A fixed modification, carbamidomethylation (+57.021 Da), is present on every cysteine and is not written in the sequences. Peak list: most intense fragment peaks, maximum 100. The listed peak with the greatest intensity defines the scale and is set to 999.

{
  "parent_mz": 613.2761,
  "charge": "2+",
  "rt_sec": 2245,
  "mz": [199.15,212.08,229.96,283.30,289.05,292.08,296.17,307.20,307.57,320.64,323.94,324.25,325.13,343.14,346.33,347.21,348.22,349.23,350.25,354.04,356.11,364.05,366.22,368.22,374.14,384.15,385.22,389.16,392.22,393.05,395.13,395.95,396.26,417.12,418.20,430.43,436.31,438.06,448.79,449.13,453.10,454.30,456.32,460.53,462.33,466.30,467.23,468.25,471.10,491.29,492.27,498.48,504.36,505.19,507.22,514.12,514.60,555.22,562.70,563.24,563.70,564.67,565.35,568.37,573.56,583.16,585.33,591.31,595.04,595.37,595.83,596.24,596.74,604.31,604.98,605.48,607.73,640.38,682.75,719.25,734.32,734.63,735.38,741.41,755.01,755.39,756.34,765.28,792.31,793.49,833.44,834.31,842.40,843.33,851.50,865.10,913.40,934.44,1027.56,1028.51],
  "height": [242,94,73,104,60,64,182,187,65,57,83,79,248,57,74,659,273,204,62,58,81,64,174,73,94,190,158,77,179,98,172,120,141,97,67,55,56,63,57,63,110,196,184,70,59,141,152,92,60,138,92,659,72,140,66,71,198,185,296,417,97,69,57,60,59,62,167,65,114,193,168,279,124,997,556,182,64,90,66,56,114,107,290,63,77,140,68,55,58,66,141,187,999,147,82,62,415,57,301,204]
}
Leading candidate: TPNASEATFCK
Chance of being right: 80%
Competing matches: TPNATEASFCK 20%
The fragments do not clearly separate these candidates.
Measured neutral mass: 1224.538 Da
Matched peaks for the leading candidate:
199.15  b2
296.17  b3-NH3
307.20  y2
366.22  b4-H2O
384.15  b4
436.31  y3-H2O
454.30  y3
555.22  y4
563.24  y10(2+)
604.31  precursor-H2O(2+)
755.39  y6
756.34  y6 iso1
842.40  y7
843.33  y7 iso1
913.40  y8
1027.56  y9
1028.51  y9 iso1

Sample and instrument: Sample origin: Prymnesium parvum. Sample conditions: strain: 12B1; material: lyophilized cell pellet; extract: tryptic peptides (urea/SDS lysate). Digestion was done with trypsin. Instrument used: Orbitrap Fusion. Fragmentation used: CID. The fragment scans are low resolution (about ±0.5 m/z).